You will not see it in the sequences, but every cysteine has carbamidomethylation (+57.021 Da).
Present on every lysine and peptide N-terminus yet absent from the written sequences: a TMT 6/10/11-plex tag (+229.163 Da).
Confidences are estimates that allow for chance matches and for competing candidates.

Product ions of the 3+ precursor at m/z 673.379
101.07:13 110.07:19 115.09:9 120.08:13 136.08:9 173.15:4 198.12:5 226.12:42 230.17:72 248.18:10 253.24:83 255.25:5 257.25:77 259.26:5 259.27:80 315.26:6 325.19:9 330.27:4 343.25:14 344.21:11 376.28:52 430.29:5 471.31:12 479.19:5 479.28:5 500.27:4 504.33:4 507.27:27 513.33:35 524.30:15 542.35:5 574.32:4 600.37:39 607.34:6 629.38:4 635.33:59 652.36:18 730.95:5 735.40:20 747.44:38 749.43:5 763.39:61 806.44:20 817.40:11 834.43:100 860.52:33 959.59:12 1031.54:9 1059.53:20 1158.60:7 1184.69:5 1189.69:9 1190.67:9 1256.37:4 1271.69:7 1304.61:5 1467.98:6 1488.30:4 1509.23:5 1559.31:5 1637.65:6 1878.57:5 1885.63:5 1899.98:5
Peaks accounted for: 834.43 = b(5) | 230.17 = intact tag | 763.39 = b(4) | 635.33 = b(3) | 376.28 = y(1) | 226.12 = PQ internal | 600.37 = y(3) | 747.44 = y(4) | 513.33 = y(2) | 860.52 = y(5) | 507.27 = b(2) | 735.40 = a(4) | 806.44 = a(5) | 1059.53 = b(7) | 110.07 = immonium H | 120.08 = immonium F | 101.07 = immonium Q | 959.59 = y(6) | 817.40 = b(5)-17 | 344.21 = b(1) | 1031.54 = a(7) | 325.19 = PQV internal | 136.08 = immonium Y | 1158.60 = b(8) | 1271.69 = b(9) | 607.34 = a(3) | 1184.69 = y(8) | 479.28 = a(2) | 198.12 = PQ-28 internal
Proposed peptide: NYQQAPQVLFSHK [0.99]
Modified residues: only the fixed ones | Bonds covered: 11 of 12 | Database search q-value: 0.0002 | From protein: Arp2/3 complex 34 kDa subunit (MGAL_10B049048, A0A8B6CTE1) | Protein's organism: Mytilus galloprovincialis

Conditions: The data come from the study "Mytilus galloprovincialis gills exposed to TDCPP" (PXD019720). The biological source of the sample is Mytilus galloprovincialis. Conditions of this sample: run type: fraction series; material: gills; mixed conditions: control, solvent control (acetone) and TDCPP 10 µg/L at 7 and 28 days; extract: high pH reversed-phase peptide fraction; fraction: fraction 7. Proteins were cut into peptides with trypsin. Spectra from LTQ Orbitrap Elite.